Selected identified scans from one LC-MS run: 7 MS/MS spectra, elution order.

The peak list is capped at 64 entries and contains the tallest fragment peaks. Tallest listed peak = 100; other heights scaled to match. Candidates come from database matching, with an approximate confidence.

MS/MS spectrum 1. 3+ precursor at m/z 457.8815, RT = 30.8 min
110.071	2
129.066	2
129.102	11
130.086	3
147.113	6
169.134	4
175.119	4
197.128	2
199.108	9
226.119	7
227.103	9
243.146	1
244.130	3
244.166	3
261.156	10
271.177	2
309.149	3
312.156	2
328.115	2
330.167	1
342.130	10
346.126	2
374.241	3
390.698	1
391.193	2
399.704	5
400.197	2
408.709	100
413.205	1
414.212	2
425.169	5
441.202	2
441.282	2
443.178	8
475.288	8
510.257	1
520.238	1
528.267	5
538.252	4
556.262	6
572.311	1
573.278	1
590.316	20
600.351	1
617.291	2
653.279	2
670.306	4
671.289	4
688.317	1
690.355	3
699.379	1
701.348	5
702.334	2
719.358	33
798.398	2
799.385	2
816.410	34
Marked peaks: {"y1": 147.113, "y2": 244.166, "y8": 690.355, "y9++": 414.212, "y1-H2O": 129.102, "y1-NH3": 130.086, "imm. H": 110.071}
Assignment: EQDTAHGGFGGAPK
How sure: 90%
Also possible: none in contention
Modified residues: none; Theoretical neutral mass: 1370.6215 Da
Another precursor seems to contribute: VPEDTLNK (2+), giving b2 197.128, y2 261.156, y3 374.241, b4 441.202, y4 475.288, y5 590.316, y6 719.358, y7 816.410

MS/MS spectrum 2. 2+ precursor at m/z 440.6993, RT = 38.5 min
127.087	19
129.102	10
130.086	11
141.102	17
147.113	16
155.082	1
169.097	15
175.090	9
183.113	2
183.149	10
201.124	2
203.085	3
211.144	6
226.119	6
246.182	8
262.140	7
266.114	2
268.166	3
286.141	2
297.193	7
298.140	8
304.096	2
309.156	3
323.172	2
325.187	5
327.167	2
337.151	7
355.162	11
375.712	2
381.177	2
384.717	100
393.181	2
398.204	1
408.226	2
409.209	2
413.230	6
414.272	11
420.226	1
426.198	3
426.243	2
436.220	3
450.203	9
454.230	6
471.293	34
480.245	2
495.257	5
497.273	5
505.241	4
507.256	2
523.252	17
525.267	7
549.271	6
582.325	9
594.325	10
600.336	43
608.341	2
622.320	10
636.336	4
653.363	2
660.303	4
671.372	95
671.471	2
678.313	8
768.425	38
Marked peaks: {"y1": 147.113, "y2": 262.140, "y3": 393.181, "y4": 450.203, "y5": 549.271, "y6": 678.313, "b2": 203.085, "y1-H2O": 129.102, "y1-NH3": 130.086, "y6-H2O": 660.303, "a2": 175.090}
Assignment: AMEVGMDK
How sure: 90%
Also possible: none in contention
Modified residues: none; Theoretical neutral mass: 879.3830 Da
Another precursor seems to contribute: LPAEGPAVK (2+), giving b2 211.144, y2 246.182, y4 414.272, y5 471.293, y6 600.336, b7 636.336, y7 671.372, y8 768.425

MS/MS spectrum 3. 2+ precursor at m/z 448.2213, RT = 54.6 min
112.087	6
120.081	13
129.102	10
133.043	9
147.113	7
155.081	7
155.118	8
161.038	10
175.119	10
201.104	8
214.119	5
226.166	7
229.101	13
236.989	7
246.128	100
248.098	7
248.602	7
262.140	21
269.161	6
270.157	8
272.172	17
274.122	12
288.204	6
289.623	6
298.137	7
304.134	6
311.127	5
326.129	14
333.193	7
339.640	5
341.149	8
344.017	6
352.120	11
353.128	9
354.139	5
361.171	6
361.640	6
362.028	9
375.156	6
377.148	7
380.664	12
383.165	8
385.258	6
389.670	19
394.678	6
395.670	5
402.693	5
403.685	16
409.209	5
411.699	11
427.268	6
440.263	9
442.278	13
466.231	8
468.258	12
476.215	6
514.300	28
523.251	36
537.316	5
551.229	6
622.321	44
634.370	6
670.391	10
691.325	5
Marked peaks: {"y1": 147.113, "y2": 262.140, "y3": 409.209, "y4": 466.231, "y5": 523.251, "y6": 622.321, "b2": 274.122, "y1-H2O": 129.102, "a1": 133.043, "a2": 246.128, "VGG internal": 214.119, "GGFD internal": 377.148, "imm. F": 120.081}
Assignment: C[Carbamidomethyl]IVGGFDK
How sure: 99%
Also possible: none in contention
Modified residues: carbamidomethylation on C1; Theoretical neutral mass: 894.4269 Da

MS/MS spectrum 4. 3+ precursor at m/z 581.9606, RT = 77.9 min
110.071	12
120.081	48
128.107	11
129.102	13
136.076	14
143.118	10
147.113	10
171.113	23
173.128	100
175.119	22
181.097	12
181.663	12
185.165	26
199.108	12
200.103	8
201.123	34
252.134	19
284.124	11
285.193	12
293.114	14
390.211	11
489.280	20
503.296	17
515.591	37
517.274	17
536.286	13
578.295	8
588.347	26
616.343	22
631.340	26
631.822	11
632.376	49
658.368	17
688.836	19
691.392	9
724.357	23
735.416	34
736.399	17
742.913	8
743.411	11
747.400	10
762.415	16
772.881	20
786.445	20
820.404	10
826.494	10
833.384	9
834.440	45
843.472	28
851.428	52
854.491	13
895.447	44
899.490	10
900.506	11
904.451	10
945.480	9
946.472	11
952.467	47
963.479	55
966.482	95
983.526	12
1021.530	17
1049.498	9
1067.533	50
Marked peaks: {"y1": 175.119, "y3": 390.211, "y4": 503.296, "y5": 631.340, "a2": 129.102, "imm. F": 120.081}
Assignment: VGIGPSGDEPGFQLSQR
How sure: 90%
Also possible: none in contention
Modified residues: none; Theoretical neutral mass: 1742.8588 Da
Another precursor seems to contribute: DGFGGIVEGVGR (2+), giving y5 517.274, y6 616.343, y8 786.445, y9 843.472

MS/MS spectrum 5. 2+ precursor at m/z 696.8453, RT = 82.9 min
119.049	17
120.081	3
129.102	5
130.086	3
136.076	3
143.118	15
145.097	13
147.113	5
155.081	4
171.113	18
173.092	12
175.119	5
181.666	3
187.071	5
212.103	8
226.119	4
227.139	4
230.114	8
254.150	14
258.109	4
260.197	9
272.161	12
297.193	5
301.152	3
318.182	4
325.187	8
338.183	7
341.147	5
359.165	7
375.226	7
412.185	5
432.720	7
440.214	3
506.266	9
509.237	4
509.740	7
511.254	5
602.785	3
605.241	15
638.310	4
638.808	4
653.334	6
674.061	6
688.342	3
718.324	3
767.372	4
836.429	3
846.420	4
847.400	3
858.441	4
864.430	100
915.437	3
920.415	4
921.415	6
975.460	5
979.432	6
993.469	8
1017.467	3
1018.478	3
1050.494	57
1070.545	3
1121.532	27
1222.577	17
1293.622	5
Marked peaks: {"y1": 147.113, "y2": 260.197, "y3": 375.226, "y4": 506.266, "y5": 653.334, "y6": 767.372, "y7": 864.430, "y7++": 432.720, "y8": 993.469, "y9": 1050.494, "y10": 1121.532, "y11": 1222.577, "y12": 1293.622, "b2": 171.113, "b3": 272.161, "b10": 1018.478, "y1-H2O": 129.102, "y1-NH3": 130.086, "y7-H2O": 846.420, "y7-NH3": 847.400, "y8-H2O": 975.460, "y11-H2O++": 602.785, "y12-H2O++": 638.310, "b3-H2O": 254.150, "b4-H2O": 325.187, "b6-H2O": 511.254, "a2": 143.118, "precursor-NH3++": 688.342, "AT-CO internal": 145.097, "AT-H2O internal": 155.081, "AT internal": 173.092, "GE internal": 187.071, "PN internal": 212.103, "TAG internal": 230.114, "AGE internal": 258.109, "ATAG internal": 301.152, "EPN internal": 341.147, "PNFMD internal": 605.241, "PNFMDL internal": 718.324, "imm. F": 120.081, "y12-H2O++ M+1": 638.808}
Assignment: VATAGEPNFMDLK
How sure: 99%
Also possible: none in contention
Modified residues: none; Theoretical neutral mass: 1391.6755 Da

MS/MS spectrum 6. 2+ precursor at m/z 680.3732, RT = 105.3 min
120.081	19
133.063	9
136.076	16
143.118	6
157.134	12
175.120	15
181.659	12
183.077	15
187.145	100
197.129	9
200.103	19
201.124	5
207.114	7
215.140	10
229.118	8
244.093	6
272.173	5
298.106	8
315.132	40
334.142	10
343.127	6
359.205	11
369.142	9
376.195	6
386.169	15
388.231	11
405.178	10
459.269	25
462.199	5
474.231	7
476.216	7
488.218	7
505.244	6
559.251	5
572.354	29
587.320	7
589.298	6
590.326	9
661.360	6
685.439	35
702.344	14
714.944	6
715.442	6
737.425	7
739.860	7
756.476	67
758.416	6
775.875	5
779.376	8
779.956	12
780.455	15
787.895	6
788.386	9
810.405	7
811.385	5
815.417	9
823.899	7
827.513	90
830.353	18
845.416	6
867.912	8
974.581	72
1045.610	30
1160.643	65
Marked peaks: {"y1": 175.120, "y3": 388.231, "y4": 459.269, "y5": 572.354, "y6": 685.439, "y7": 756.476, "y8": 827.513, "y9": 974.581, "y10": 1045.610, "y11": 1160.643, "b2": 200.103, "b3": 315.132, "b4": 386.169, "b2-NH3": 183.077, "b3-NH3": 298.106, "b4-NH3": 369.142, "QD internal": 244.093, "DAF internal": 334.142, "DAFA internal": 405.178, "QDAF internal": 462.199, "imm. F": 120.081}
Assignment: AQDAFAALLANVR
How sure: 99%
Also possible: none in contention
Modified residues: none; Theoretical neutral mass: 1358.7306 Da

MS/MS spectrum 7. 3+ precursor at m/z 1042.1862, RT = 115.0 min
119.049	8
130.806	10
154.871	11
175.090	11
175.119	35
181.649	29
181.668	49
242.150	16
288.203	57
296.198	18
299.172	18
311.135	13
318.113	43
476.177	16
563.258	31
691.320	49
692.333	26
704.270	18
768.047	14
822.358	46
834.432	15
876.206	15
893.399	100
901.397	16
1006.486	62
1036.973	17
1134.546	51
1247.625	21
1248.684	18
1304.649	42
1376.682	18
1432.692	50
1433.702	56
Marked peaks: {"y1": 175.119, "y2": 288.203, "y4": 563.258, "y5": 691.320, "y6": 822.358, "y7": 893.399, "y8": 1006.486, "y9": 1134.546, "y10": 1247.625, "y11": 1304.649, "y13": 1432.692, "b3": 318.113, "b5": 476.177, "b7": 704.270, "a2": 175.090, "LQ internal": 242.150, "PVV internal": 296.198, "AIN internal": 299.172, "y13 M+1": 1433.702}
Assignment: AMDASPMPVVGAINGPAIGAGLQLAMQC[Carbamidomethyl]DLR
How sure: 90%
Also possible: none in contention
Modified residues: carbamidomethylation on C28; Theoretical neutral mass: 3123.5338 Da

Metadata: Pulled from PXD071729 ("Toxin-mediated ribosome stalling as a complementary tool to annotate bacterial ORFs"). The specimen is from Mycobacterium tuberculosis H37Rv. Digest: trypsin. Analysis was carried out on Orbitrap Eclipse.